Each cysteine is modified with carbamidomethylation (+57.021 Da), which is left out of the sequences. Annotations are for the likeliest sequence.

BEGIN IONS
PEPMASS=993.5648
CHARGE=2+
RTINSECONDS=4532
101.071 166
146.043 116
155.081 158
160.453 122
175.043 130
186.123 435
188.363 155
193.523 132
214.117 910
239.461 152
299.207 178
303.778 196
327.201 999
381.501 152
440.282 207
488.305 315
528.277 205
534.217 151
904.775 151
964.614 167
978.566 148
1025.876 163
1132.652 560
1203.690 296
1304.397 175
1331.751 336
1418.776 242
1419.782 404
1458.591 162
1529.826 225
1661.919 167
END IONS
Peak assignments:
y4: 488.305
y10: 1132.652
y11 +A: 1203.690
y13 +GA: 1331.751
y14 +S: 1418.776
b2 +NV: 214.117
b3 +I: 327.201
b4 +L: 440.282
a2: 186.123
a3: 299.207
Q immonium: 101.071
y14 iso1: 1419.782
Candidate: NVILQSGAAPALYTVLLDK [very likely, 90%]
Modified residues: none
Molecular formula: C91H152N22O27
Intensity explained: 63%
Source protein: Uncharacterized protein LOC116305864 (LOC116305864, A0A6P8J0K9)
Protein positions: 160-178
Order not fixed by the main ion series: N1-V2, G7-A8, P10-V15, L16-K19

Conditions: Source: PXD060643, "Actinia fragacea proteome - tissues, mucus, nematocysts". The sample originates from Actinia fragacea. Recorded for this sample: extract: SDT buffer protein extract, trypsin digest. Enzyme: trypsin. For these measurements the instrument was Q Exactive HF and fragmentation was done by HCD.